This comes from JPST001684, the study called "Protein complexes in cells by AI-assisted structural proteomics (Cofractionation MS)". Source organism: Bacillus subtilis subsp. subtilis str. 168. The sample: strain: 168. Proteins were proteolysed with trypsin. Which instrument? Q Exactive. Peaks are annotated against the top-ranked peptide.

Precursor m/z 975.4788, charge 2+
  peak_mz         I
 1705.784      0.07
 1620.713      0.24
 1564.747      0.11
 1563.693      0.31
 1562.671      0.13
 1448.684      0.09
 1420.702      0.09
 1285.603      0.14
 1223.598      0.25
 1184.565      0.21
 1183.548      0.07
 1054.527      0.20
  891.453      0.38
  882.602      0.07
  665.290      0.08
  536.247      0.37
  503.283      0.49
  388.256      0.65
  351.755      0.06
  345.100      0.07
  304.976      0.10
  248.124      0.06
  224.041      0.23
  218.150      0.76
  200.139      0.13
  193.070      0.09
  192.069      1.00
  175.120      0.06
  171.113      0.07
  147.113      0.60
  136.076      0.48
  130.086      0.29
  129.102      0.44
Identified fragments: 147.113: y1 +K, 218.150: y2 +A, 388.256: y4 +GI, 503.283: y5 +N(+0.98), 536.247: b4, 665.290: b5 +E, 891.453: b7 +IL, 1054.527: b8 +Y, 129.102: y1-18, 130.086: y1-17, 200.139: y2-18, 171.113: internal GI, 136.076: imm Y
Call: RTYDEILYETYN(+0.98)GIAK
Confidence: 0.40
Other possibilities: none close